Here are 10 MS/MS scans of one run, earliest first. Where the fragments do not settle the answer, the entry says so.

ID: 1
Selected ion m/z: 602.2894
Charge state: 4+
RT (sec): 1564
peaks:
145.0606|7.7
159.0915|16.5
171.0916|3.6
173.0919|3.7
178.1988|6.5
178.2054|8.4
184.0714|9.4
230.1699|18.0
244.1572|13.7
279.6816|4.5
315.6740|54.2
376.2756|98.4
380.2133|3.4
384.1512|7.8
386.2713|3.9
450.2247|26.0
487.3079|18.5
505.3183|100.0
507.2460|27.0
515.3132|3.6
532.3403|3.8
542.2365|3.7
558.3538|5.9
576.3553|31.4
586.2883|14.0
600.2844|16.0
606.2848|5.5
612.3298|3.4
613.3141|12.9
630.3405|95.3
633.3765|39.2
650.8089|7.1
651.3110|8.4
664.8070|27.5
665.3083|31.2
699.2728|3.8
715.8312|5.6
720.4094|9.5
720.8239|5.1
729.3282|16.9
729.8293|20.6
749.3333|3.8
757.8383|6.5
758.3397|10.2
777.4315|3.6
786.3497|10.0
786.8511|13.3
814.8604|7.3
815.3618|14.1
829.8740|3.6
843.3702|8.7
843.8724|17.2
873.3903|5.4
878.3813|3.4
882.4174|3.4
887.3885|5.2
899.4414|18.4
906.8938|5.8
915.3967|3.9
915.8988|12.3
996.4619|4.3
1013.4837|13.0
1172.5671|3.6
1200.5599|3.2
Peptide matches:
- (tmt)-REDPGDNWEEGGGGSGAEK(tmt) picked at isotope +1 [confident]
Calculated monoisotopic mass: 2404.1297 Da; Matched intensity: 87%; Bonds covered: 16 of 18; Observed mass: 2405.128 Da (M+1 peak)
What each peak is:
  376.2756 y1
  505.3183 y2
  576.3553 y3
  633.3765 y4
  720.4094 y5
  777.4315 y6
  386.2713 b1
  515.3132 b2
  630.3405 b3
  315.6740 b3++
  899.4414 b6
  450.2247 b6++
  1013.4837 b7
  507.2460 b7++
  600.2844 b8++
  664.8070 b9++
  729.3282 b10++
  757.8383 b11++
  786.3497 b12++
  814.8604 b13++
  843.3702 b14++
  915.3967 b16++
  487.3079 y2-H2O
  244.1572 y2-H2O++
  380.2133 y6-H2O++
  612.3298 b3-H2O
  613.3141 b3-NH3
  882.4174 b6-NH3
  996.4619 b7-NH3
  878.3813 b15-NH3++
  145.0606 int(GS)
  384.1512 int(PGDN)
  699.2728 int(PGDNWE)
  159.0915 Imm-W
  230.1699 cleaved tag
  665.3083 b9++ isotope
  729.8293 b10++ isotope
  758.3397 b11++ isotope
  786.8511 b12++ isotope
  815.3618 b13++ isotope
  843.8724 b14++ isotope
  915.8988 b16++ isotope

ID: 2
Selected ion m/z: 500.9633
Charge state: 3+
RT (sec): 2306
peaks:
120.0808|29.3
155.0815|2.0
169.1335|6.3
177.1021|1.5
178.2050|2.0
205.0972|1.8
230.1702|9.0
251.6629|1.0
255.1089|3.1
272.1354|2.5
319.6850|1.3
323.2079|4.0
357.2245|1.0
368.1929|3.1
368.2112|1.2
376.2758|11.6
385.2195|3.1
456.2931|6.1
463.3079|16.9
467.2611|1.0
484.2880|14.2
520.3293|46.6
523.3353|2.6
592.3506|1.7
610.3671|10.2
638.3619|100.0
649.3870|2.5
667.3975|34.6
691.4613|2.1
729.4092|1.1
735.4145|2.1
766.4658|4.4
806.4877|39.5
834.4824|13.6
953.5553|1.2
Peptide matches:
- DRLVPGPVFGSK(tmt) [confident]
Calculated monoisotopic mass: 1499.8663 Da; Matched intensity: 95%; Bonds covered: 9 of 11; Observed mass: 1499.868 Da
What each peak is:
  376.2758 y1
  463.3079 y2
  520.3293 y3
  667.3975 y4
  766.4658 y5
  272.1354 b2
  385.2195 b3
  484.2880 b4
  638.3619 b6
  319.6850 b6++
  735.4145 b7
  368.2112 b7++
  834.4824 b8
  251.6629 y3-H2O++
  649.3870 y4-H2O
  255.1089 b2-NH3
  368.1929 b3-NH3
  467.2611 b4-NH3
  357.2245 a3
  456.2931 a4
  610.3671 a6
  806.4877 a8
  155.0815 int(PG)
  177.1021 int(FG-CO)
  205.0972 int(FG)
  120.0808 Imm-F
  230.1702 cleaved tag

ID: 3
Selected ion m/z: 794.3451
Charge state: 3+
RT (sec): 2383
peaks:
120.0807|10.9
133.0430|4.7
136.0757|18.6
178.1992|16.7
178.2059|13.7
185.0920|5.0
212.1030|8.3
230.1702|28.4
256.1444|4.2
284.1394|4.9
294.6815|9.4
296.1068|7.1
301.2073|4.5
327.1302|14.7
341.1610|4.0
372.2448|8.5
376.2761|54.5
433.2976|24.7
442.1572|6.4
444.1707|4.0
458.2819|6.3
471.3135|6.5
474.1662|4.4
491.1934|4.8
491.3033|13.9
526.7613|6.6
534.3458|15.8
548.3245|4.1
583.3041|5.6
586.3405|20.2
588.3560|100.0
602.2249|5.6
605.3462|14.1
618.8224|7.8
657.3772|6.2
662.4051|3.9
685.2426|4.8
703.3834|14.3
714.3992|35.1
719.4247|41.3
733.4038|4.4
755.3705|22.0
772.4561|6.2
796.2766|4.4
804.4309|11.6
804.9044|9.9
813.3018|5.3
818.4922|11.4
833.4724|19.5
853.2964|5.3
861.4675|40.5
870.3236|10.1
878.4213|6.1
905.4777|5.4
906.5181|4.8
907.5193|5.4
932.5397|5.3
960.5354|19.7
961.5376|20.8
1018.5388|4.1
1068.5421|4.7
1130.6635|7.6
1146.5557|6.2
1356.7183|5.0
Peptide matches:
- NPDNDEQGPWC(cam)YTTDPDK(tmt) [confident]
Calculated monoisotopic mass: 2380.0117 Da; Matched intensity: 41%; Bonds covered: 12 of 17; Observed mass: 2380.013 Da
What each peak is:
  376.2761 y1
  491.3033 y2
  588.3560 y3
  294.6815 y3++
  703.3834 y4
  804.4309 y5
  905.4777 y6
  1068.5421 y7
  212.1030 b2
  327.1302 b3
  685.2426 b6
  813.3018 b7
  870.3236 b8
  796.2766 b7-NH3
  853.2964 b8-NH3
  341.1610 int(GPW)
  442.1572 int(PDND)
  444.1707 int(PWC(cam))
  133.0430 Imm-C(cam)
  136.0757 Imm-Y
  230.1702 cleaved tag

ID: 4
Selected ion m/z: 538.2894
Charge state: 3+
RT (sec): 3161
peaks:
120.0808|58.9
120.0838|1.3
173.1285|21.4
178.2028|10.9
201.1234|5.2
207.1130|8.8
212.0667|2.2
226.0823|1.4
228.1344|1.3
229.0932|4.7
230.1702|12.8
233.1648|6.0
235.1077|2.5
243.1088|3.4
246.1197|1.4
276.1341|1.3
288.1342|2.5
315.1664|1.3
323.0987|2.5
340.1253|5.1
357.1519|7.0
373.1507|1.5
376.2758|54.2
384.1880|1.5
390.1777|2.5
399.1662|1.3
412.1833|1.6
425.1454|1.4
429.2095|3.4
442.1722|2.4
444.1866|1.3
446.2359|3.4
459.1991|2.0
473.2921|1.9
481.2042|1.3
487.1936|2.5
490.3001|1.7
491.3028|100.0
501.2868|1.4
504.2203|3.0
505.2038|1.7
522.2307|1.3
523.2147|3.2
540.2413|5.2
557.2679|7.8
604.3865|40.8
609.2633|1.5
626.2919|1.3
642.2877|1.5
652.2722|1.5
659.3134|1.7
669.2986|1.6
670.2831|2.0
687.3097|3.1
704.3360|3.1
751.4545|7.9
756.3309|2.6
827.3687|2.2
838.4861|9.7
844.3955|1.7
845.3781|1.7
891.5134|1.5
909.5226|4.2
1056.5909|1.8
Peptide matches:
- SLNNQFASFIDK(tmt) [confident]
Calculated monoisotopic mass: 1611.8460 Da; Matched intensity: 83%; Bonds covered: 10 of 11; Observed mass: 1611.846 Da
What each peak is:
  376.2758 y1
  491.3028 y2
  604.3865 y3
  751.4545 y4
  838.4861 y5
  909.5226 y6
  1056.5909 y7
  201.1234 b2
  315.1664 b3
  429.2095 b4
  557.2679 b5
  704.3360 b6
  473.2921 y2-H2O
  891.5134 y6-H2O
  412.1833 b4-NH3
  540.2413 b5-NH3
  687.3097 b6-NH3
  844.3955 b8-H2O
  845.3781 b8-NH3
  173.1285 a2
  207.1130 int(SF-CO)
  228.1344 int(LN)
  229.0932 int(NN)
  235.1077 int(SF)
  243.1088 int(NQ)
  276.1341 int(QF)
  357.1519 int(NNQ)
  390.1777 int(NQF)
  504.2203 int(NNQF)
  120.0808 Imm-F
  230.1702 cleaved tag

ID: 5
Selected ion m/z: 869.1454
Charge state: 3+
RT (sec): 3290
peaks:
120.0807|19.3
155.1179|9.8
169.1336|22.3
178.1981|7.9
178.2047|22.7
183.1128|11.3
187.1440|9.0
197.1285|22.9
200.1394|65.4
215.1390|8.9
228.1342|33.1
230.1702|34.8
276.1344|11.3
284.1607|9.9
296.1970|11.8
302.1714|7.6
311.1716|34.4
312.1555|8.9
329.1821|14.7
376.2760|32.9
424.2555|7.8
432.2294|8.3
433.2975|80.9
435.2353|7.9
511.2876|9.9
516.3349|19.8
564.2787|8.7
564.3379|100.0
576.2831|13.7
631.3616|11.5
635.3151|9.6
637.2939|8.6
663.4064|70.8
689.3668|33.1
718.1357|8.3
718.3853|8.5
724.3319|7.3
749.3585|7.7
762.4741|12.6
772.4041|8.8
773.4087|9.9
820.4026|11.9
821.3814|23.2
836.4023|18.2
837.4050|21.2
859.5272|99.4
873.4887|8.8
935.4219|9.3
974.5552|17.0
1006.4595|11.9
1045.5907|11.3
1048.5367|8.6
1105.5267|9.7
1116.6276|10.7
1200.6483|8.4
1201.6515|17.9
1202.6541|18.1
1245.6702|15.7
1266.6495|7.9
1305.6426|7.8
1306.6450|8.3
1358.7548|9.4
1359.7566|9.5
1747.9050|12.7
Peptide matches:
- NITLSLVANPSHLEAADPVVMGK(tmt) [confident]
Calculated monoisotopic mass: 2604.4148 Da; Matched intensity: 66%; Bonds covered: 13 of 22; Observed mass: 2604.414 Da
What each peak is:
  376.2760 y1
  433.2975 y2
  564.3379 y3
  663.4064 y4
  762.4741 y5
  859.5272 y6
  974.5552 y7
  1045.5907 y8
  1116.6276 y9
  1245.6702 y10
  1358.7548 y11
  228.1342 b2
  329.1821 b3
  311.1716 b3-H2O
  312.1555 b3-NH3
  424.2555 b4-H2O
  511.2876 b5-H2O
  772.4041 b15-NH3++
  200.1394 a2
  169.1336 int(PV-CO)
  187.1440 int(IT-CO)
  197.1285 int(PV)
  215.1390 int(IT)
  284.1607 int(TLS-H2O)
  296.1970 int(PVV)
  302.1714 int(TLS)
  435.2353 int(PSHL)
  564.2787 int(PSHLE)
  635.3151 int(PSHLEA)
  230.1702 cleaved tag
  1359.7566 y11 isotope

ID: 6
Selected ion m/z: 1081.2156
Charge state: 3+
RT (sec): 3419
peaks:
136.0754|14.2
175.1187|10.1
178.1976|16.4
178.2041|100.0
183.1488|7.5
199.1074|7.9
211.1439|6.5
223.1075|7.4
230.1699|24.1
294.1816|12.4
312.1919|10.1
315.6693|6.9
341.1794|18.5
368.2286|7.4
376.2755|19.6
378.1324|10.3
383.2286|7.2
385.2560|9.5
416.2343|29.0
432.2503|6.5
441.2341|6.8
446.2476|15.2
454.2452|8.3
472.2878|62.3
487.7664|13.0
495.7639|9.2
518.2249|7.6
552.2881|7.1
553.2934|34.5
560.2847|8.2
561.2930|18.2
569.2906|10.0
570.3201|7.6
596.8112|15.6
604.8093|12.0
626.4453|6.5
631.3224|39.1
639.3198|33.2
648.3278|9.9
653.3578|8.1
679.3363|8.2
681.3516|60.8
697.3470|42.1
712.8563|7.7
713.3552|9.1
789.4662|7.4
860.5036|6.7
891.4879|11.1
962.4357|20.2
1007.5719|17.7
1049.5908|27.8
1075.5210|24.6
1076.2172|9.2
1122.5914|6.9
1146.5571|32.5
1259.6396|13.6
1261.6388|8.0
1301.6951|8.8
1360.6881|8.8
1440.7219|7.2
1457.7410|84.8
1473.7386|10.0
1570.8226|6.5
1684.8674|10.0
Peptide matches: no reliable match
Observed mass: 3240.625 Da

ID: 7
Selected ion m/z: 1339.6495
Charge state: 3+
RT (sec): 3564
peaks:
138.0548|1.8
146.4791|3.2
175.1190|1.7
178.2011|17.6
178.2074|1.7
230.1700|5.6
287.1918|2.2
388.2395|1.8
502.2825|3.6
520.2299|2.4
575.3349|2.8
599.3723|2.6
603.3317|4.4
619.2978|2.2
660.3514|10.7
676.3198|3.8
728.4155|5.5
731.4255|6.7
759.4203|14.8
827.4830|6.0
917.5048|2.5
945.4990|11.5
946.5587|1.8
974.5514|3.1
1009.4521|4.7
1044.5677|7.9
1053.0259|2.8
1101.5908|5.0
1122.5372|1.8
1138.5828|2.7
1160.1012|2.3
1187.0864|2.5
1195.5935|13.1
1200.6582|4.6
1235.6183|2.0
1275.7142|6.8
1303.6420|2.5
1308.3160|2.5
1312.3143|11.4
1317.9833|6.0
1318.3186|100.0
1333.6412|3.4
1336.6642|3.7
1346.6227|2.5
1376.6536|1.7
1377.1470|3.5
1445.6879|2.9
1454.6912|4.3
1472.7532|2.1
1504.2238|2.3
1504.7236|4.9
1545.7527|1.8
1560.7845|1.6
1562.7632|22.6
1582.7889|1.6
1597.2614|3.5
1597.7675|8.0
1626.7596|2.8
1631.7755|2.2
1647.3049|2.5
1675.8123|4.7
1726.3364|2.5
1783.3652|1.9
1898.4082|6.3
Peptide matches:
- (tmt)-GTNTGVWVGVSGSEASEALSRDPETLLGYSM(ox)VGC(cam)QR picked at isotope +1 [fairly confident]
Calculated monoisotopic mass: 4014.9254 Da; Matched intensity: 65%; Bonds covered: 15 of 35; Observed mass: 4015.927 Da (M+1 peak)
What each peak is:
  175.1190 y1
  520.2299 y4
  619.2978 y5
  1626.7596 y14
  287.1918 b1
  388.2395 b2
  502.2825 b3
  603.3317 b4
  660.3514 b5
  759.4203 b6
  945.4990 b7
  1044.5677 b8
  1101.5908 b9
  1200.6582 b10
  1560.7845 b14
  1195.5935 b22++
  1009.4521 y9-CH4SO
  1122.5372 y10-CH4SO
  1235.6183 y11-CH4SO
  1336.6642 y12-CH4SO
  1562.7632 y14-CH4SO
  1187.0864 b22-NH3++
  575.3349 a4
  731.4255 a6
  917.5048 a7
  1317.9833 precursor-CH4SO+++
  1333.6412 precursor-NH3+++
  230.1700 cleaved tag
  1318.3186 precursor-CH4SO+++ isotope

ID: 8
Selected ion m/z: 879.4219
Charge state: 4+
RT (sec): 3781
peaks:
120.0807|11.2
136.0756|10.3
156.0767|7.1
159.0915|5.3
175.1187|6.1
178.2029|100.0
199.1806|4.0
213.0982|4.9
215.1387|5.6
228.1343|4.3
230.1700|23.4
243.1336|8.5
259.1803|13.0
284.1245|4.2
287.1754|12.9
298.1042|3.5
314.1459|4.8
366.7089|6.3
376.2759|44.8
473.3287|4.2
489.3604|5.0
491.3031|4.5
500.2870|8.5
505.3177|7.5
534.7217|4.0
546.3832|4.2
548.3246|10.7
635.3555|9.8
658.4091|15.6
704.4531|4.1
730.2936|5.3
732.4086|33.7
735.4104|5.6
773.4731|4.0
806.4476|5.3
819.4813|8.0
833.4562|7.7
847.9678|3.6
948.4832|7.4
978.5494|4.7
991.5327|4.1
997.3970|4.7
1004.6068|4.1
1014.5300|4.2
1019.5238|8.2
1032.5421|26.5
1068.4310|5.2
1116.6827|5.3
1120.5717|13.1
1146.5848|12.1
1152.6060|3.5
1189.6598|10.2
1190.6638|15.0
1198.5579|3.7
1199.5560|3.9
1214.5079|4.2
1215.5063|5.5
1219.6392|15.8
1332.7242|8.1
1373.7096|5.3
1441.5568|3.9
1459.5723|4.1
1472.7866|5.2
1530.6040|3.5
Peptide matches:
- EEGGENRDQAQEDAQVAAEILEIADTPSGDK(tmt) [fairly confident]
Calculated monoisotopic mass: 3513.6546 Da; Matched intensity: 31%; Bonds covered: 9 of 30; Observed mass: 3513.658 Da
What each peak is:
  376.2759 y1
  491.3031 y2
  548.3246 y3
  635.3555 y4
  732.4086 y5
  366.7089 y5++
  833.4562 y6
  948.4832 y7
  1019.5238 y8
  1214.5079 b11
  735.4104 y12-H2O++
  298.1042 b3-H2O
  997.3970 b9-H2O
  1068.4310 b10-H2O
  534.7217 b10-H2O++
  1441.5568 b13-NH3
  230.1700 cleaved tag
  1215.5063 b11 isotope

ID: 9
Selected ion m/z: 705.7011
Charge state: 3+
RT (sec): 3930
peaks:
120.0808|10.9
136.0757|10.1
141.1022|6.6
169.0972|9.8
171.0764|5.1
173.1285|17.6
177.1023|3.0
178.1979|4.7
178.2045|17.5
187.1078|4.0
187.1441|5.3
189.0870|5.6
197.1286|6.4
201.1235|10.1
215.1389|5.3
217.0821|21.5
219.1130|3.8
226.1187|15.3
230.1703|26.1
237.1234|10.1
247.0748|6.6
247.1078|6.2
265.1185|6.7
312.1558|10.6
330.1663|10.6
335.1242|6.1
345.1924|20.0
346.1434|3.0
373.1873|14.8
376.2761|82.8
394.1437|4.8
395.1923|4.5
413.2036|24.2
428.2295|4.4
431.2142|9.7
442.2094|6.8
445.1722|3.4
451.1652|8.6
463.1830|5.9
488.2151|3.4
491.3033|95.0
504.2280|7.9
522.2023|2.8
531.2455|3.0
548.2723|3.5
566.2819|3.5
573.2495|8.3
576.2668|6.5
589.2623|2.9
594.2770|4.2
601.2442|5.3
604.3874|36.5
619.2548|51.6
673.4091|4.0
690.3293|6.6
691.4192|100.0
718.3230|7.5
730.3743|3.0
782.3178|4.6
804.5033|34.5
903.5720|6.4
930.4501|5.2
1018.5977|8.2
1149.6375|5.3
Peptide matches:
- TDITYPAGFMDVISIDK(tmt) [confident]
Calculated monoisotopic mass: 2114.0808 Da; Matched intensity: 83%; Bonds covered: 12 of 16; Observed mass: 2114.081 Da
What each peak is:
  376.2761 y1
  491.3033 y2
  604.3874 y3
  691.4192 y4
  804.5033 y5
  903.5720 y6
  1018.5977 y7
  1149.6375 y8
  217.0821 b2
  330.1663 b3
  431.2142 b4
  594.2770 b5
  673.4091 y4-H2O
  312.1558 b3-H2O
  413.2036 b4-H2O
  576.2668 b5-H2O
  189.0870 a2
  566.2819 a5
  141.1022 int(PA-CO)
  169.0972 int(PA)
  173.1285 int(IS-CO)
  187.1441 int(IT-CO)
  197.1286 int(IT-H2O)
  201.1235 int(IS)
  215.1389 int(IT)
  226.1187 int(PAG)
  237.1234 int(TY-CO)
  247.0748 int(MD)
  247.1078 int(TY-H2O)
  265.1185 int(TY)
  346.1434 int(MDV)
  373.1873 int(PAGF)
  394.1437 int(FMD)
  451.1652 int(GFMD)
  504.2280 int(PAGFM)
  619.2548 int(PAGFMD)
  120.0808 Imm-F
  136.0757 Imm-Y
  230.1703 cleaved tag

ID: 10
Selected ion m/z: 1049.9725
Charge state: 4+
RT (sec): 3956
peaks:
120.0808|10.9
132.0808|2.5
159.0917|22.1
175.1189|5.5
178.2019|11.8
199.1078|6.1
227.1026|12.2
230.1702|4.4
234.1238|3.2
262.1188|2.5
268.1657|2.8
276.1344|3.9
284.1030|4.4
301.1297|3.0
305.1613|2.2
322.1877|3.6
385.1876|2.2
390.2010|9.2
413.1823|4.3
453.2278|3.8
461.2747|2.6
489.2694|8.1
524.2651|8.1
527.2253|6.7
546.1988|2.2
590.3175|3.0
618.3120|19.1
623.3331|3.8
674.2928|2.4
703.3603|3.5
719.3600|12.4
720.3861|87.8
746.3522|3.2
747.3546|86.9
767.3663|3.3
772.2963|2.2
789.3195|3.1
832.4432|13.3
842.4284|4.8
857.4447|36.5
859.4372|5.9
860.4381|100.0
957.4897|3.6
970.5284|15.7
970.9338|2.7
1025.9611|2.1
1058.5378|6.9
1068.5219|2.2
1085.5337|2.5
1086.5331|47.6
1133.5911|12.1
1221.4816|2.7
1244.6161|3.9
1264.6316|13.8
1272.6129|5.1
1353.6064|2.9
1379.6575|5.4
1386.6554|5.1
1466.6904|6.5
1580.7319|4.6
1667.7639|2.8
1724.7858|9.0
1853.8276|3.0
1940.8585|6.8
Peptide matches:
- (tmt)-C(cam)VEELPEWNFDGSSTFQSEGSNSDMYLHPVAMFR picked at isotope +1 [confident]
Calculated monoisotopic mass: 4194.8601 Da; Matched intensity: 94%; Bonds covered: 26 of 33; Observed mass: 4195.861 Da (M+1 peak)
What each peak is:
  175.1189 y1
  322.1877 y2
  453.2278 y3
  524.2651 y4
  623.3331 y5
  720.3861 y6
  857.4447 y7
  970.5284 y8
  1133.5911 y9
  1264.6316 y10
  1379.6575 y11
  1466.6904 y12
  1580.7319 y13
  1667.7639 y14
  1724.7858 y15
  1853.8276 y16
  1940.8585 y17
  970.9338 y17++
  390.2010 b1
  489.2694 b2
  618.3120 b3
  747.3546 b4
  860.4381 b5
  957.4897 b6
  1086.5331 b7
  1272.6129 b8
  1386.6554 b9
  305.1613 y2-NH3
  703.3603 y6-NH3
  1025.9611 y18-H2O++
  842.4284 b5-H2O
  1068.5219 b7-H2O
  461.2747 a2
  590.3175 a3
  719.3600 a4
  832.4432 a5
  1058.5378 a7
  1244.6161 a8
  199.1078 int(PE-CO)
  227.1026 int(PE)
  234.1238 int(NF-CO)
  262.1188 int(NF)
  268.1657 int(PVA)
  276.1344 int(FQ)
  301.1297 int(WN)
  413.1823 int(PEW)
  527.2253 int(PEWN)
  674.2928 int(PEWNF)
  789.3195 int(PEWNFD)
  120.0808 Imm-F
  159.0917 Imm-W
  230.1702 cleaved tag

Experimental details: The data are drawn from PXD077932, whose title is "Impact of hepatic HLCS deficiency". The sample was prepared from Mus musculus. Digestion enzyme: trypsin. The measurements used Orbitrap Fusion Lumos as the mass spectrometer and HCD for fragmentation.